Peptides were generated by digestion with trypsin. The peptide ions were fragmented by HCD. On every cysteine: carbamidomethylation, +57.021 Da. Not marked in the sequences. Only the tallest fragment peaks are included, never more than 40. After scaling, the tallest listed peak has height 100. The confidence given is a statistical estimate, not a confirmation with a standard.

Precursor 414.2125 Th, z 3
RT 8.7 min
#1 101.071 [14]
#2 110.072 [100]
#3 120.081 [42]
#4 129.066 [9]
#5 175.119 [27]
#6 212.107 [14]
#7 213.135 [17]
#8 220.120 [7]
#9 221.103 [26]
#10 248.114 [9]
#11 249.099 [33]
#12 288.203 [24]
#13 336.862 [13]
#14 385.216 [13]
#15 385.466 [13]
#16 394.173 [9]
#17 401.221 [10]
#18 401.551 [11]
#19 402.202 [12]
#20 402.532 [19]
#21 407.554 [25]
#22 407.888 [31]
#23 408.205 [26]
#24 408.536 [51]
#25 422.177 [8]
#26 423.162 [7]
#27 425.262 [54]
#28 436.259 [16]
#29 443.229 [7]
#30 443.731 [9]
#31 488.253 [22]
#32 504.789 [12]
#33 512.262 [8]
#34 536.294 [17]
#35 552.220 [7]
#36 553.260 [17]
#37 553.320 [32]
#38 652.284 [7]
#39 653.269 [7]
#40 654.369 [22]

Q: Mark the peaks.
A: 101.07: a1, 110.07: imm. H, 120.08: imm. F, 175.12: y1, 213.14: y3++, 248.11: b2-H2O, 249.10: b2-NH3, 288.20: y2, 401.22: y6++, 408.21: precursor-H2O+++, 408.54: precursor-NH3+++, 422.18: b4-H2O, 423.16: b4-NH3, 425.26: y3, 488.25: y8++, 536.29: y4-NH3, 553.32: y4, 654.37: y5

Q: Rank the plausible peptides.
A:
1. QHSSFTQHLR [0.99]

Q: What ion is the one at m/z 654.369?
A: The peak at m/z 654.369 comes from y5, that is, the last 5 residues (TQHLR), charge 1+.

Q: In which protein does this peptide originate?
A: Zinc finger protein 713 (ZNF713, Q8N859), residues 325 to 334.

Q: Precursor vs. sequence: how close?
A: Taking 414.2109 as the calculated m/z, the error equals +3.9 ppm.